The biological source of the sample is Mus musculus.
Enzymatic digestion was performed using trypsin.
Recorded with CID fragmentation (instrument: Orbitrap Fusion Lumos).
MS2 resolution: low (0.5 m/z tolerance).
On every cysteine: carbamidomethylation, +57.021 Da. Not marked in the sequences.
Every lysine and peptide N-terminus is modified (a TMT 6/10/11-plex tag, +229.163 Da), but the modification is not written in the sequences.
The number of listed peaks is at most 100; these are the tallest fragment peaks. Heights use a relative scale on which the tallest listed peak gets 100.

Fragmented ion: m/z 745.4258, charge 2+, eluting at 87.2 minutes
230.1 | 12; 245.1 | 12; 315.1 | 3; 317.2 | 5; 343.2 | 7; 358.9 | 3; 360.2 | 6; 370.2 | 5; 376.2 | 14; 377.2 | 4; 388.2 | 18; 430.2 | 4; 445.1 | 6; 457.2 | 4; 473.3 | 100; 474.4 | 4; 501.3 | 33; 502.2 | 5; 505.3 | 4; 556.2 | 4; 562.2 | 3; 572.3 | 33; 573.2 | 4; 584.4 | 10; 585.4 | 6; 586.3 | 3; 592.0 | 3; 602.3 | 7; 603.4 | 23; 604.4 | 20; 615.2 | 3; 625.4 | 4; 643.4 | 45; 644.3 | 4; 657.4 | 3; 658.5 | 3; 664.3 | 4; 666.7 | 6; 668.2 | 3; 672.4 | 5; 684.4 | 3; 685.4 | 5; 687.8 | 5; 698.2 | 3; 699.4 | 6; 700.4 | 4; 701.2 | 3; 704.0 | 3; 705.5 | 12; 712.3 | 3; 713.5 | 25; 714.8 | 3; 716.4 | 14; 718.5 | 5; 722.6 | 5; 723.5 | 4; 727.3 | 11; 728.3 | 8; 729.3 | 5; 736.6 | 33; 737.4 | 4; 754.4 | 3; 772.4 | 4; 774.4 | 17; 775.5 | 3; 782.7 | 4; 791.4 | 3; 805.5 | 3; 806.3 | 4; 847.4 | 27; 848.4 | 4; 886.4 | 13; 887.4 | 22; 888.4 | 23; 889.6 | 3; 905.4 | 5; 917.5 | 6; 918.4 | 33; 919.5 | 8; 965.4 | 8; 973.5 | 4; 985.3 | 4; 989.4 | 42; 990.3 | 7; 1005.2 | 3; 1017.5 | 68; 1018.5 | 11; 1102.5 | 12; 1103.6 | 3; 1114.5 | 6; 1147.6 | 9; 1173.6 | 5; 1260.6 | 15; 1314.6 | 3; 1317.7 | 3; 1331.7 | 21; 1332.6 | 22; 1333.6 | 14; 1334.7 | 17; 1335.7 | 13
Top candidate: SAIAAMNEPK
Match confidence: high, 99%
Mods: only the fixed ones; Elemental formula: C59[13C]8H114N14[15N]2O19S; Monoisotopic mass: 1488.8376 Da; Protein match: Heterochromatin protein 1-binding protein 3 (Hp1bp3, Q3TEA8); Observed mass: 1488.837 Da; Termini: one end was not made by the enzyme; Stretches of unproven order: none
Peak assignments:
* 317.2 = b1+
* 360.2 = a2+
* 370.2 = b2-H2O+
* 376.2 = y1+
* 377.2 = y1+ 13C
* 388.2 = b2+
* 473.3 = y2+ or a3+
* 501.3 = b3+
* 502.2 = b3+ 13C
* 572.3 = b4+
* 573.2 = b4+ 13C
* 584.4 = y3-H2O+
* 602.3 = y3+
* 625.4 = b5-H2O+
* 643.4 = b5+
* 644.3 = b5+ 13C
* 699.4 = y4-NH3+
* 716.4 = y4+
* 736.6 = p-H2O++
* 774.4 = b6+
* 775.5 = b6+ 13C
* 847.4 = y5+
* 848.4 = y5+ 13C
* 888.4 = b7+
* 918.4 = y6+
* 919.5 = y6+ 13C
* 989.4 = y7+
* 990.3 = y7+ 13C
* 1017.5 = b8+
* 1018.5 = b8+ 13C
* 1102.5 = y8+
* 1103.6 = y8+ 13C
* 1114.5 = b9+
* 1173.6 = y9+